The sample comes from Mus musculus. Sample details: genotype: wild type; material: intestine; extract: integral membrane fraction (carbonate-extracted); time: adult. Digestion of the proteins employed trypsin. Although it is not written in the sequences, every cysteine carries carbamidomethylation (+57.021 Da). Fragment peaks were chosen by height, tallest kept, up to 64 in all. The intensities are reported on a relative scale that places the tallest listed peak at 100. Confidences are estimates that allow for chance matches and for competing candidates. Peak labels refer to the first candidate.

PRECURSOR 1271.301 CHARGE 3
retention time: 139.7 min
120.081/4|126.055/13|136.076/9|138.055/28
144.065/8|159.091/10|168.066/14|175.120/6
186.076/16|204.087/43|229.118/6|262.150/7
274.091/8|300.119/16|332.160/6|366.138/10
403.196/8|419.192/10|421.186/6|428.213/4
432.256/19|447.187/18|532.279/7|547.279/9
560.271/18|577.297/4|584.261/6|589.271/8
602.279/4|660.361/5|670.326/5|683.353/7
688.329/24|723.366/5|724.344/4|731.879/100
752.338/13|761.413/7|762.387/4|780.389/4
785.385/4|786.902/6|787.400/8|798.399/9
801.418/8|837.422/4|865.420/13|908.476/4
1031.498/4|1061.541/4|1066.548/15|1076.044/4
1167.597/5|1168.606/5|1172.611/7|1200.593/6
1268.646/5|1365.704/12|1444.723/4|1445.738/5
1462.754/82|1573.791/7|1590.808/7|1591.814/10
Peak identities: 120.081 -> immonium F; 136.076 -> immonium Y; 159.091 -> immonium W; 175.120 -> y1+; 229.118 -> b2+; 262.150 -> y2+; 300.119 -> int. PSD; 332.160 -> int. PAY; 403.196 -> int. PAYA; 421.186 -> int. YAW; 428.213 -> b4+; 432.256 -> y4+; 447.187 -> int. PSDF; 547.279 -> y5+; 560.271 -> int. PSDFI; 584.261 -> b6-H2O+; 602.279 -> b6+; 660.361 -> y6+; 683.353 -> y13++; 688.329 -> int. PSDFIQ; 723.366 -> y14-NH3++; 731.879 -> y14++; 752.338 -> int. PAYAWY; 761.413 -> y7+; 780.389 -> b8-H2O+; 786.902 -> y15-H2O++; 787.400 -> y15-NH3++; 798.399 -> b8+; 908.476 -> y8+; 1066.548 -> y10+; 1167.597 -> y11+; 1168.606 -> y11+ M+1; 1200.593 -> b12+; 1268.646 -> y12+; 1365.704 -> y13+; 1445.738 -> y14-NH3+; 1462.754 -> y14+; 1573.791 -> y15-NH3+; 1590.808 -> y15+; 1591.814 -> y15+ M+1
Sequence: VEAQSSPVPAYAWYLPSDFIQPPTTGTFTIDAVSR
Certainty: 99%
Runners-up: none
Chemical formula: C176H259N41O54
Calculated monoisotopic mass: 3810.8781 Da
Intensity explained: 68%
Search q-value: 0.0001
From protein: Cell adhesion molecule CEACAM20 (Ceacam20, Q9D2Z1)
Organism: Mus musculus
Measured neutral mass: 3810.881 Da
Order not shown by the fragments: V1-E2, A3-Q4, P7-V8, P9-A12, W13-I20, G26-T27, A32-V33